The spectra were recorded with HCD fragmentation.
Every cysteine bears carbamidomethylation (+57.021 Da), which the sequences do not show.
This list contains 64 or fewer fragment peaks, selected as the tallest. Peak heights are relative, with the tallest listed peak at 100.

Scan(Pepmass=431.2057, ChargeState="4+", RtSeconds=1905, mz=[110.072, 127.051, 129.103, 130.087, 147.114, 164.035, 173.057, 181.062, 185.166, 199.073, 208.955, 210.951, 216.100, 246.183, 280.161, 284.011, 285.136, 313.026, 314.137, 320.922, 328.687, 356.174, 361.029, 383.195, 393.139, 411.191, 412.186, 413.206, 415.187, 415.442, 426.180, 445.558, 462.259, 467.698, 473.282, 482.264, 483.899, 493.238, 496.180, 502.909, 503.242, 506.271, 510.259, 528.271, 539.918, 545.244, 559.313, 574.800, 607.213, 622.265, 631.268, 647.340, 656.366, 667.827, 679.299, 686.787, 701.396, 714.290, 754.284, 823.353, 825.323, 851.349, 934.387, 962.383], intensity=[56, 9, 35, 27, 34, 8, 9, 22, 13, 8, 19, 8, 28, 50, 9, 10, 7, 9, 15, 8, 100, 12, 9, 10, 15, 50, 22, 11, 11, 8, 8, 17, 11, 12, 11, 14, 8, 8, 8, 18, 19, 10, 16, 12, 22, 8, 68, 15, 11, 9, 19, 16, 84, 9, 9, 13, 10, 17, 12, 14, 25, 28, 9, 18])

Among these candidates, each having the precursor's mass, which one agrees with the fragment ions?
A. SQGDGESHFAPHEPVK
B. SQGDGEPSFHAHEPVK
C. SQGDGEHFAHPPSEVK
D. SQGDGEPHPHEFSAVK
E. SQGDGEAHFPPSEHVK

C
For the b and y ions, the match counts are 8 for A, 8 for B, 14 for C, 8 for D and 8 for E.

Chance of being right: 99%
Matched peaks:
- 328.687: y6++
- 656.366: y6+
- 559.313: y5+
- 110.072: immonium H
- 246.183: y2+
- 411.191: int. PPSE
- 129.103: y1-H2O+
- 147.114: y1+
- 216.100: b2+
- 130.087: y1-NH3+
- 503.242: y14+++ iso1
- 502.909: y14+++
- 445.558: y12+++
- 510.259: int. PPSEV
- 314.137: int. PSE
- 574.800: y10++
- 356.174: int. HFA
- 413.206: int. PSEV
- 462.259: y4+
- 506.271: y9++
- 667.827: y12++
- 173.057: int. GD
- 622.265: b12-NH3++
- 280.161: y5++
- 199.073: b2-NH3+
- 483.899: y13+++
- 493.238: int. HFAH
- 285.136: int. HF